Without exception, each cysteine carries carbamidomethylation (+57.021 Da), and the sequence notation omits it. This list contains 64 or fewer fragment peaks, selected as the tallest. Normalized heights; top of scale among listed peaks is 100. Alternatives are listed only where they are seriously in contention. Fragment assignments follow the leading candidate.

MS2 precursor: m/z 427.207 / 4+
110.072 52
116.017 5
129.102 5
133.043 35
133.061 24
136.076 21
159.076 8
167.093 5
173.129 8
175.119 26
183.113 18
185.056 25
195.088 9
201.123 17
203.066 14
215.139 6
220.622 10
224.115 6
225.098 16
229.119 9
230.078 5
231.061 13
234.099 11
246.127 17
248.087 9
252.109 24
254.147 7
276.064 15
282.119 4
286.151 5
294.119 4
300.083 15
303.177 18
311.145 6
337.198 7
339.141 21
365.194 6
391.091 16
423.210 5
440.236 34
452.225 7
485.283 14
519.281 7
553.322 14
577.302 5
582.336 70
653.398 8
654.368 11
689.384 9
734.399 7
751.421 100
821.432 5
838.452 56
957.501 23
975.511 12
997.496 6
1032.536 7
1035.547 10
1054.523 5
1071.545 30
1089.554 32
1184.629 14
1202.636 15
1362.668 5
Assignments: 110.07 Imm-H, 133.04 Imm-C(cam), 167.09 int. GH-28, 175.12 y1, 195.09 int. GH, 201.12 a2, 203.07 int. DD-28, 215.14 int. TI, 220.62 y3^2, 225.10 int. HS, 229.12 b2, 231.06 int. DD, 252.11 int. GGH, 276.06 int. DC, 282.12 int. GHS, 286.15 y2-17, 303.18 y2, 339.14 int. GGHS, 365.19 int. LGGH, 391.09 int. DDC, 423.21 y3-17, 440.24 y3, 553.32 y4, 654.37 y5, 734.40 y6-17, 751.42 y6, 821.43 y7-17, 838.45 y7, 957.50 y8-18, 975.51 y8, 1032.54 y9, 1071.55 y10-18, 1089.55 y10, 1184.63 y11-18, 1202.64 y11, 1362.67 y12
Leading candidate: LDDCLGGHSPTIHQR [very high]
PTMs: only the fixed ones
Formula: C70H112N24O24S
Observed mass: 1704.799 Da
Stretches of unproven order: L1-D2

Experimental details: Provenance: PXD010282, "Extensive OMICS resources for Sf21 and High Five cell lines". The study's record names Spodoptera frugiperda and Trichoplusia ni. The sample: strain: Sf21; material: cells; extract: tryptic peptides, high pH reversed-phase prefractionated; method: MaxQuant Andromeda peak list, HCD FTMS. Cleaved with trypsin. Where isotope peaks gave a fragment's charge, it was converted to its singly charged m/z.